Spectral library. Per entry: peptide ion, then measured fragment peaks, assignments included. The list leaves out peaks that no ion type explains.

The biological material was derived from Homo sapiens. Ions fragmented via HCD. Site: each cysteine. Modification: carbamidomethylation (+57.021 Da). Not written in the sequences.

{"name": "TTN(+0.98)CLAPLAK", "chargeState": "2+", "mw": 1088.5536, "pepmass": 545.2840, "mz_values": [147.113,175.107,183.149,185.091,199.071,200.139,201.123,203.102,211.144,217.081,218.149,246.128,248.069,274.120,276.064,282.180,331.236,353.218,359.103,377.111,386.724,389.148,410.274,428.286,460.189,485.754,494.761,499.323,536.277,612.407,772.438,887.463,988.511], "intensity_values": [10,54,6,9,4,5,5,32,7,2,25,2,18,2,20,16,2,5,4,7,4,9,2,100,8,3,11,48,3,54,21,95,9], "annotation": ["y1","a2","int PL-CO","b2-H2O","int TN(+0.98)-H2O","y2-H2O","y2-NH3","b2","int PL","int TN(+0.98)","y2","int CL-CO","int N(+0.98)C-CO","int CL","int N(+0.98)C","int LAP","y3","int APLA","int TN(+0.98)C-H2O","int TN(+0.98)C","y7++","int N(+0.98)CL","y4-H2O","y4","int N(+0.98)CLA","y9-H2O++","y9++","y5","parent-H2O++","y6","y7","y8","y9"]}
Confidence in the match: 0.99

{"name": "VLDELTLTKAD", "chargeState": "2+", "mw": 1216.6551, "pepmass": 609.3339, "mz_values": [102.054,134.044,185.165,197.128,201.123,205.082,213.160,215.141,217.081,229.118,230.149,245.077,316.185,328.186,333.177,358.160,429.233,434.223,457.235,547.312,648.356,1005.509], "intensity_values": [11,5,100,4,6,8,39,7,6,10,20,18,4,23,29,24,4,23,13,17,29,44], "annotation": ["imm. E","y1","a2","int LT-H2O","int LD-CO","y2","b2","int LT","int DE-CO","int LD","int TK","int DE","int TLT","b3","y3","int LDE","a4","y4","b4","y5","y6","y9"]}
Confidence in the match: 0.99

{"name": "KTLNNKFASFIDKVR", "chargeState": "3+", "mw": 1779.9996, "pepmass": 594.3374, "mz_values": [175.118,402.281,499.294,517.308,554.291,588.341,630.388,777.459,818.444,826.956,864.493,917.514,935.523,1082.586], "intensity_values": [100,54,22,50,19,19,40,33,10,10,57,9,83,63], "annotation": ["y1","y3","y4-H2O","y4","b5-NH3","parent-H2O+++","y5","y6","y14-NH3++","y14++","y7","b8","y8","y9"]}
Confidence in the match: 0.90

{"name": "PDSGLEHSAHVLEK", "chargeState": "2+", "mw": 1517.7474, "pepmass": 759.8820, "mz_values": [110.072,129.102,130.087,147.113,185.092,213.087,243.134,258.145,276.156,300.120,339.131,357.140,389.239,395.205,442.230,460.751,470.227,488.308,507.223,516.231,565.766,571.275,599.268,622.308,625.367,644.839,645.340,653.841,677.826,686.828,696.404,708.335,711.358,736.326,750.875,783.436,823.358,894.395,920.495,1003.466,1031.453,1049.538,1130.525,1162.615,1243.608,1306.677], "intensity_values": [24,39,25,55,18,33,10,63,53,22,12,13,76,8,36,8,15,30,9,76,57,8,23,30,20,12,14,100,10,60,23,16,24,25,48,40,11,16,61,8,40,38,34,10,25,12], "annotation": ["imm. H","y1-H2O","y1-NH3","y1","a2","b2","int LE","y2-H2O","y2","b3","b4-H2O","b4","y3","int SAHV","a5","y8++","b5","y4","b10-H2O++","b10++","b11++","a6","b6","b12++","y5","y12-H2O++","y12-H2O++ 13C","y12++","b13-H2O++","b13++","y6","a7","y13++","b7","parent-H2O++","y7","b8","b9","y8","a10","b10","y9","b11","y10","b12","y12"]}
Confidence in the match: 0.99